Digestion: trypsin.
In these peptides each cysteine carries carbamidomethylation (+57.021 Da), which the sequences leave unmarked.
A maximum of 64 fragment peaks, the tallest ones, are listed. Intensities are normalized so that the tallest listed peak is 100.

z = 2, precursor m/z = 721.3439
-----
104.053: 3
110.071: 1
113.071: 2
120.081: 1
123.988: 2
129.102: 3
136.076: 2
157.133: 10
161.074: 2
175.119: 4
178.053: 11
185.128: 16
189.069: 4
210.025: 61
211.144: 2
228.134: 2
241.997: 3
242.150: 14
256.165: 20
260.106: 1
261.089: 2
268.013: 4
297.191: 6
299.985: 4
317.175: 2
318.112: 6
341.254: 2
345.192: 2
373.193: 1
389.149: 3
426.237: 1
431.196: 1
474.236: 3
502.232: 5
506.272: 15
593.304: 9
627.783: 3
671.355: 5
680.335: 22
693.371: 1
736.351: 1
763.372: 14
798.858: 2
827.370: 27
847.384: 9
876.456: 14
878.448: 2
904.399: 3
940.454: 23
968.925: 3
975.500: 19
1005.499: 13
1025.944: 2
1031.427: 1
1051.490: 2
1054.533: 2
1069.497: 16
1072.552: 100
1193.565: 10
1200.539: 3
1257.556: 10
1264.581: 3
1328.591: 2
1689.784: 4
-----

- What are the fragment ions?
  - 175.119: y1 +R
- 506.272: y4 +PSF
- 593.304: y5 +S
- 680.335: y6 +S
- 827.370: y7 +M[+15.9949]
- 940.454: y8 +I
- 1069.497: y9 +E
- 1200.539: y10 +M
- 1257.556: y11 +G
- 1328.591: y12 +A
- 185.128: b2 +LA
- 242.150: b3 +G
- 373.193: b4 +M
- 502.232: b5 +E
- 763.372: y7-CH4SO
- 876.456: y8-CH4SO
- 1005.499: y9-CH4SO
- 1051.490: y9-H2O
- 1193.565: y11-CH4SO
- 157.133: a2
- 345.192: a4
- 474.236: a5
- 260.106: AGM internal
- 318.112: GME internal
- 389.149: AGME internal
- 431.196: GMEI internal
- 104.053: M immonium
- 120.081: F immonium

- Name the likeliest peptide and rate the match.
  #1 LAGMEIM[+15.9949]SSPSFR (99%)